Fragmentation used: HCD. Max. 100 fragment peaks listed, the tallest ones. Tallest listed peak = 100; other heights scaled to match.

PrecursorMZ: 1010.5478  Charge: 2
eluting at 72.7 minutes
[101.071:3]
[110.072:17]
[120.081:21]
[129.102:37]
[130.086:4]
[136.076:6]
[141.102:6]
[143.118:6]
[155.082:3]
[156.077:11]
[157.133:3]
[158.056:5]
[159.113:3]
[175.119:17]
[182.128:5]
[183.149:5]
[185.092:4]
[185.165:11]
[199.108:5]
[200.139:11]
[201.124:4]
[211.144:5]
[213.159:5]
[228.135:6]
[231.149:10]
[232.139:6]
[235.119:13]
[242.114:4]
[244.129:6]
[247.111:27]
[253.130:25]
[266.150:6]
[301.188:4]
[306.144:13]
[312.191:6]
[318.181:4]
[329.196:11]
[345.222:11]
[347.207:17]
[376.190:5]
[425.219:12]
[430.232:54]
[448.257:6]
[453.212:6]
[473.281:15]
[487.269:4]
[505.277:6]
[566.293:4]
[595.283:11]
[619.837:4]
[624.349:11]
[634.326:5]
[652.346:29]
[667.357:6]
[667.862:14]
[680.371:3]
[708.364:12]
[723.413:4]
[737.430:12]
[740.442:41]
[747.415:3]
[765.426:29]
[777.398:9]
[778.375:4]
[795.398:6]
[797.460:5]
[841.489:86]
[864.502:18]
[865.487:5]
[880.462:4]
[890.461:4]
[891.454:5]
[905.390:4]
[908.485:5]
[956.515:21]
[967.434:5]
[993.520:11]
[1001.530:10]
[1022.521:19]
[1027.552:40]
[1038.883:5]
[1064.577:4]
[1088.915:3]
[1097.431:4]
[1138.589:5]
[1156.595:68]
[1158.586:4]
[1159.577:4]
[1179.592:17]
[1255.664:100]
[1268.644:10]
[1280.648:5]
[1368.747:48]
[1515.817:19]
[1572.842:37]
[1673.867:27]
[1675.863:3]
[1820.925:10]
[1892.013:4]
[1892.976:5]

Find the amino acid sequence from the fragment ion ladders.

With m/z 1010.5478 and charge 2+, the precursor has a neutral mass of 2019.081 Da.

y ladder, starting at 19.018 for water plus a proton, read from the C-terminus:
y1 175.119: +156.101 = R
y2 232.139: +57.020 = G
y3 345.222: +113.083 = L/I
y4 473.281: +128.059 = Q
y? 740.442: +267.161 = an unread stretch
y? 841.489: +101.047 = T
y? 956.515: +115.026 = D
y? 1027.552: +71.037 = A
y? 1156.595: +129.043 = E
y? 1255.664: +99.069 = V
y? 1368.747: +113.083 = L/I
y? 1515.817: +147.070 = F
y? 1572.842: +57.025 = G
Taking the last y ion from MH+ leaves 447.25 = an unread stretch

b series read N-terminus first; origin at a proton (1.007):
b2 200.139: +199.132 = a gap that may be A + K (this step gives no order)
b3 347.207: +147.068 = F
b4 448.257: +101.050 = T
b5 505.277: +57.020 = G
b6 652.346: +147.069 = F
b7 765.426: +113.080 = L/I
b8 864.502: +99.076 = V
b10 1064.577: +200.075 = a gap that may be A + E (this step gives no order)
b11 1179.592: +115.015 = D
b12 1280.648: +101.056 = T
b? 1675.863: +395.215 = an unread stretch
Remainder from the last b ion to MH+ minus water: 326.21 = an unread stretch

Partial sequence: [199.132]FTGFLVEADT[267.161]QLGR. Any L could be I.

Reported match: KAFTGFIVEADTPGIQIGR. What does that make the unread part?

- KA: calculated 199.132, observed 199.132
- PGI: calculated 267.158, observed 267.161
Whole peptide: calculated 2019.079 Da, measured 2019.081.

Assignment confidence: 99%
Ions assigned: {"y1": 175.119, "y2": 232.139, "y3": 345.222, "y4": 473.281, "y7": 740.442, "y8": 841.489, "y9": 956.515, "y10": 1027.552, "y11": 1156.595, "y12": 1255.664, "y13": 1368.747, "y14": 1515.817, "y15": 1572.842, "b2": 200.139, "b3": 347.207, "b4": 448.257, "b5": 505.277, "b6": 652.346, "b7": 765.426, "b8": 864.502, "b10": 1064.577, "b11": 1179.592, "b12": 1280.648, "b16": 1675.863, "y7-NH3": 723.413, "y11-H2O": 1138.589, "b2-H2O": 182.128, "b3-H2O": 329.196, "b5-H2O": 487.269, "b7-H2O": 747.415, "a6": 624.349, "a7": 737.430, "p-H2O++": 1001.530, "int. PG": 155.082, "int. IV-CO": 185.165, "int. TP": 199.108, "int. IV": 213.159, "int. FTG": 306.144, "int. GFI": 318.181, "int. FTGF": 453.212, "imm Q": 101.071, "imm F": 120.081}